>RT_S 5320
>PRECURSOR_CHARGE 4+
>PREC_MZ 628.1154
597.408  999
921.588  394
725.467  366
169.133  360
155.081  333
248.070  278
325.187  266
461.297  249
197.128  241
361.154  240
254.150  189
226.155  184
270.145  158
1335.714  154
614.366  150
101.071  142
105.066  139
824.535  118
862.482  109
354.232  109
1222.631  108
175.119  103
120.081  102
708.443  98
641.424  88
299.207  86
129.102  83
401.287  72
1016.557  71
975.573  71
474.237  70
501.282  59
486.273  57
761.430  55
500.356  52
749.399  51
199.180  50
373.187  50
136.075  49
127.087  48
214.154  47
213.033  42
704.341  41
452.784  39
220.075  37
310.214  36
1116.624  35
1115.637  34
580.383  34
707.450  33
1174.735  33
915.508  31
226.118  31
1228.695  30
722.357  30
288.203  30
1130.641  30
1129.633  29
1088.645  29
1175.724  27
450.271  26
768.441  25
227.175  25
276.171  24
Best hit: SC[Carbamidomethyl]LITFKPGAFIPGVPVQPVLLR
Reliability: 0.99
Mods: carbamidomethylation on C2; Formula: C119H193N29O28S; Theoretical neutral mass: 2508.4291 Da; Mass error: +1.4 ppm; Matched intensity: 79%; Cleavages seen: 14 of 22; Protein: Lysophosphatidylcholine acyltransferase 2 (LPCAT2, Q7L5N7); Protein's organism: Homo sapiens; Order taken from the database: S1-C2, T5-F6, K7-F11, P13-V15
Annotation: immonium Q at 101.071, immonium F at 120.081, internal PG-28 at 127.087, internal PG at 155.081, internal VP-28 at 169.133, y1 at 175.119, internal VP at 197.128, internal LI-28 at 199.180, a2 at 220.075, internal QP at 226.118, internal KP at 226.155, internal LI at 227.175, b2 at 248.070, internal PGV at 254.150, internal FK at 276.171, y2 at 288.203, y5(2+) at 299.207, internal PVL at 310.214, internal PVQ at 325.187, b3 at 361.154, internal PGAF at 373.187, y3 at 401.287, internal PGVPV at 450.271, y8-17(2+) at 452.784, y8(2+) at 461.297, b4 at 474.237, internal PGAFI at 486.273, y4 at 500.356, y5-17 at 580.383, y5 at 597.408, b6-18 at 704.341, y6-17 at 708.443, b6 at 722.357, y6 at 725.467, y7 at 824.535, y8 at 921.588, y11 at 1174.735, b11 at 1222.631, b12 at 1335.714

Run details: Sample species: Homo sapiens. Conditions of this sample: extract: diGly (K-epsilon-GG) ubiquitin remnant enrichment; method: triplex SILAC (light/medium/heavy), basic reversed-phase fractionation, Q Exactive; silac mix: light DMSO, medium lenalidomide 1 uM, heavy lenalidomide 10 uM; fraction: 4. Protease for the digest: trypsin. Tandem mass spectra were obtained by HCD.